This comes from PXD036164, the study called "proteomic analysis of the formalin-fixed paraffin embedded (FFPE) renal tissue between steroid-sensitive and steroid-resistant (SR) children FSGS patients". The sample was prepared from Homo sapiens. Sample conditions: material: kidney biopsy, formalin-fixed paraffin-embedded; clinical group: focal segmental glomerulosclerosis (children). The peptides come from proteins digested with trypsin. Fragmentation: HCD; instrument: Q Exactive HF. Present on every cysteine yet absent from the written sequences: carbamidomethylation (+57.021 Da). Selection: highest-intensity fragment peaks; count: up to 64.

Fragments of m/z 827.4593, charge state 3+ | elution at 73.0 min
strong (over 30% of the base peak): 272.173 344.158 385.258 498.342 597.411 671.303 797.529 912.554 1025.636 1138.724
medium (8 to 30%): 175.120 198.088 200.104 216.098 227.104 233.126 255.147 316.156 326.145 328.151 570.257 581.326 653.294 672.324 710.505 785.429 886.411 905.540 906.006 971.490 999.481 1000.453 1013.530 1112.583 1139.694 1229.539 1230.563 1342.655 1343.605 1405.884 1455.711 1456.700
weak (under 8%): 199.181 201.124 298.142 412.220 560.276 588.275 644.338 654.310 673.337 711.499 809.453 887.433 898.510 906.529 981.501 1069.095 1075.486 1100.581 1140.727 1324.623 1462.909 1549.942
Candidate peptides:
#1 GSAQPETPYSGPGLLIDSLVLLPR (confidence 99%)
Elemental formula: C112H182N28O35; Calculated monoisotopic mass: 2479.3322 Da; Share of listed intensity explained: 71%; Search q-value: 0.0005; Neutral mass: 2479.356 Da; Specificity: one end was not made by the enzyme
Peak labels: 175.12 is y1; 272.17 is y2; 385.26 is y3; 498.34 is y4; 597.41 is y5; 710.51 is y6; 797.53 is y7; 912.55 is y8; 1025.64 is y9; 1138.72 is y10; 1405.88 is y13; 1462.91 is y14; 1549.94 is y15; 905.54 is y17^2; 1069.10 is y20^2; 216.10 is b3; 344.16 is b4; 570.26 is b6; 671.30 is b7; 1075.49 is b11; 1229.54 is b13; 1455.71 is b15; 255.15 is y2-NH3; 198.09 is b3-H2O; 326.15 is b4-H2O; 653.29 is b7-H2O; 1000.45 is b10-H2O; 1324.62 is b14-H2O; 200.10 is internal AQ; 201.12 is internal SL; 227.10 is internal PE; 328.15 is internal PET